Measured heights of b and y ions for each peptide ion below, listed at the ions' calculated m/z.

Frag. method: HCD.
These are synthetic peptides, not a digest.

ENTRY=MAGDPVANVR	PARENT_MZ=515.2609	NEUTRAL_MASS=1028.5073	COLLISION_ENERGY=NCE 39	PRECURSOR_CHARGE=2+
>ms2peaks
175.119|9.0 [y1],
203.085|17.0 [b2],
260.106|7.0 [b3],
274.187|3.0 [y2],
328.198|8.0 [y6++],
375.133|3.0 [b4],
388.230|3.0 [y3],
459.267|18.0 [y4],
558.336|10.0 [y5],
655.389|100.0 [y6],
770.416|2.0 [y7],
827.437|12.0 [y8],
898.474|8.0 [y9]

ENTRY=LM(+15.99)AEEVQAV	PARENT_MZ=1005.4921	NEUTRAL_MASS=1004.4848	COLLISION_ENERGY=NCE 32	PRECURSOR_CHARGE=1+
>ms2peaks
118.086|7.0 [y1],
189.123|1.0 [y2],
261.127|100.0 [b2],
317.182|10.0 [y3],
332.164|69.0 [b3],
416.250|3.0 [y4],
461.206|57.0 [b4],
590.249|60.0 [b5],
689.317|33.0 [b6],
817.376|10.0 [b7],
888.413|9.0 [b8]

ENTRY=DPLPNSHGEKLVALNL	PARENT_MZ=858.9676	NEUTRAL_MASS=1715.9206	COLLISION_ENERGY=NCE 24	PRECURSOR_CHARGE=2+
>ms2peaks
132.102|2.0 [y1],
213.087|18.0 [b2],
246.145|28.0 [y2],
326.171|26.0 [b3],
359.229|12.0 [y3],
430.266|15.0 [y4],
529.334|4.0 [y5],
594.804|8.0 [b11++],
644.338|13.0 [b12++],
679.857|22.0 [b13++],
696.386|84.0 [y13++],
736.399|64.0 [b14++],
752.928|18.0 [y14++],
761.358|5.0 [b7],
793.420|43.0 [b15++],
801.454|100.0 [y15++],
947.422|5.0 [b9],
956.578|5.0 [y9],
1075.517|6.0 [b10],
1188.601|5.0 [b11],
1287.669|11.0 [b12],
1358.706|5.0 [b13],
1391.764|9.0 [y13]

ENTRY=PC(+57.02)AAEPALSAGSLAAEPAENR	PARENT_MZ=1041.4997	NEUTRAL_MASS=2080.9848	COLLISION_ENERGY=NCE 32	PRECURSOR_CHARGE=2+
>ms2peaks
175.119|7.0 [y1],
258.091|57.0 [b2],
289.162|15.0 [y2],
329.128|60.0 [b3],
400.165|53.0 [b4],
418.204|3.0 [y3],
489.242|2.0 [y4],
529.208|62.0 [b5],
586.294|66.0 [y5],
626.260|4.0 [b6],
697.297|8.0 [b7],
715.337|11.0 [y6],
777.400|5.0 [y16++],
786.374|14.0 [y7],
810.381|7.0 [b8],
857.411|18.0 [y8],
897.413|3.0 [b9],
970.495|8.0 [y9],
1025.472|2.0 [b11],
1057.527|6.0 [y10],
1114.549|22.0 [y11],
1185.586|21.0 [y12],
1225.588|1.0 [b13],
1272.618|44.0 [y13],
1367.662|1.0 [b15],
1385.702|15.0 [y14],
1456.739|7.0 [y15],
1496.705|2.0 [b16],
1553.792|100.0 [y16],
1664.795|2.0 [b18],
1682.834|11.0 [y17],
1753.871|6.0 [y18],
1824.909|5.0 [y19]

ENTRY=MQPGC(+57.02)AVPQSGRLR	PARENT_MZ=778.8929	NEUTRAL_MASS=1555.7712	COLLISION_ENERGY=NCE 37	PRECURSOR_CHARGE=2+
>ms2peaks
175.119|25.0 [y1],
260.106|20.0 [b2],
288.203|6.0 [y2],
407.238|15.0 [y7++],
456.772|5.0 [y8++],
501.326|4.0 [y4],
600.817|5.0 [y11++],
649.343|100.0 [y12++],
713.373|5.0 [y13++],
813.469|49.0 [y7],
912.537|7.0 [y8],
983.574|4.0 [y9],
1143.605|4.0 [y10],
1200.627|5.0 [y11],
1297.679|25.0 [y12]

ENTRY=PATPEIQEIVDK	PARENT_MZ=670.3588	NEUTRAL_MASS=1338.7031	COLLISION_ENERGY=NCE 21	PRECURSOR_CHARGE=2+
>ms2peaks
147.113|6.0 [y1],
169.097|36.0 [b2],
262.140|7.0 [y2],
270.145|100.0 [b3],
361.208|5.0 [y3],
474.292|4.0 [y4],
496.240|3.0 [b5],
535.790|20.0 [y9++],
586.314|50.0 [y10++],
603.335|2.0 [y5],
609.324|4.0 [b6],
731.393|5.0 [y6],
844.477|3.0 [y7],
866.425|2.0 [b8],
973.520|1.0 [y8],
979.509|2.0 [b9],
1070.573|64.0 [y9],
1078.578|2.0 [b10],
1171.620|18.0 [y10],
1193.605|3.0 [b11],
1242.658|4.0 [y11]